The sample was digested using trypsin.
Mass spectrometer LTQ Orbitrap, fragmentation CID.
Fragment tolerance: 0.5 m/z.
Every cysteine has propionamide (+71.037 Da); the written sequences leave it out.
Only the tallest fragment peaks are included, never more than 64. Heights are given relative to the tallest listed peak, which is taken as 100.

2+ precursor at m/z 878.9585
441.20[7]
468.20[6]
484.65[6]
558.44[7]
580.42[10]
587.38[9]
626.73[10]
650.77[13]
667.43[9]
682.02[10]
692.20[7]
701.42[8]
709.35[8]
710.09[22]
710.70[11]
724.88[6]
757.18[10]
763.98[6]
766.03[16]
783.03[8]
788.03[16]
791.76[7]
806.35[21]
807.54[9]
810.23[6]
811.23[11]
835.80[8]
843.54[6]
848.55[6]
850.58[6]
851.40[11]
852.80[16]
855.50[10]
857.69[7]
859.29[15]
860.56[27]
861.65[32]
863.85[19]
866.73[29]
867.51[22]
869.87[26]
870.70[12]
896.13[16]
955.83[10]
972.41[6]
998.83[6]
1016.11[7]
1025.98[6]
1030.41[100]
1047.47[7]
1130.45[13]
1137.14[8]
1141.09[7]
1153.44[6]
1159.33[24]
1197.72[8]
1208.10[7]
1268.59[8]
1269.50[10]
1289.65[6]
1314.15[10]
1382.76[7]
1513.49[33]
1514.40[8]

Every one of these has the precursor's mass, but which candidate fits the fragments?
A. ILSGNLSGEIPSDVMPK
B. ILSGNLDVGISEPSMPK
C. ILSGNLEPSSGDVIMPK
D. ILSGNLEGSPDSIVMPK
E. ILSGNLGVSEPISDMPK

Candidate C.

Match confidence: 0.99
Annotation: b5-NH3 468.20; y11^2 or b6-H2O 580.42; y5 587.38; b7-H2O 709.35; b7-NH3 710.09; y15^2 766.03; b8-H2O 806.35; b8-H2O isotope 807.54; p-H2O^2 869.87; y10 1030.41; b12-NH3 1153.44; y11 1159.33; b13 1269.50; b14 1382.76; b15 1513.49; b15 isotope 1514.40